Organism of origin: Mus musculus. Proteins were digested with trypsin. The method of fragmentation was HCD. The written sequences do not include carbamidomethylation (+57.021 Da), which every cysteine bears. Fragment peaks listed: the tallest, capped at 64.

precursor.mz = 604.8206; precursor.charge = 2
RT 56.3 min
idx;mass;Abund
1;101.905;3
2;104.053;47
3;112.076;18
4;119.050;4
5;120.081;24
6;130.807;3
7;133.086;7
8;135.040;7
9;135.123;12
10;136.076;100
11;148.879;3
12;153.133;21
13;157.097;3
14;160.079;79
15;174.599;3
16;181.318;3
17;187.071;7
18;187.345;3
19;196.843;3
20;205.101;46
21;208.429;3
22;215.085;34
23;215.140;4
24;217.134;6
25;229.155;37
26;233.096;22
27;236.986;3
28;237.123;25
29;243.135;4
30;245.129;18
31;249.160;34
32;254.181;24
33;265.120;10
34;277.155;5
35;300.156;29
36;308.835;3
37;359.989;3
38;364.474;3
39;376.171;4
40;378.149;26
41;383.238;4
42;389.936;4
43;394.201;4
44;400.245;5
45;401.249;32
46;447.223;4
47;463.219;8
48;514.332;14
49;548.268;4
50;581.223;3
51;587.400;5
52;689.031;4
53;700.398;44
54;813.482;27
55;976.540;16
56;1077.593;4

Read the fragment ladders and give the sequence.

For the precursor at m/z 604.8206 in charge state 2+, the neutral mass is 1207.627 Da.

From the C-terminus, the y series, with water plus one proton (19.018) as its origin:
y1 153.133: +134.115 = K(+6.02)
y2 254.181: +101.048 = T
y3 401.249: +147.068 = F
y4 514.332: +113.083 = L/I
y? 700.398: +186.066 = a gap that could be W, or A + D, or E + G
y? 813.482: +113.084 = L/I
y? 976.540: +163.058 = Y
y? 1077.593: +101.053 = T
Last y ion to MH+: 131.04 = M

That gives MTYL[gap 186.066]LFTK[Label:13C(6)]; these steps do not settle the rest. L stands for leucine or isoleucine, which have the same mass.

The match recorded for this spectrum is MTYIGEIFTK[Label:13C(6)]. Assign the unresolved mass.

GE weighs 186.064, for the gap of 186.066.
The whole peptide comes to 1207.625 Da, against 1207.627 measured.

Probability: 99%
Matched peaks: 136.076 -> Imm-Y | 104.053 -> Imm-M | 205.101 -> a2 | 700.398 -> y6 | 215.085 -> b2-H2O | 249.160 -> int. YI-CO | 401.249 -> y3 | 300.156 -> int. IGE | 813.482 -> y7 | 378.149 -> b3-H2O | 237.123 -> int. TY-CO | 120.081 -> Imm-F | 254.181 -> y2 | 233.096 -> b2 | 153.133 -> y1 | 976.540 -> y8 | 514.332 -> y4 | 135.123 -> y1-H2O | 265.120 -> int. TY | 463.219 -> int. YIGE | 187.071 -> int. GE | 277.155 -> int. YI | 383.238 -> y3-H2O | 447.223 -> int. GEIF | 1077.593 -> y9 | 215.140 -> int. EI-CO | 243.135 -> int. EI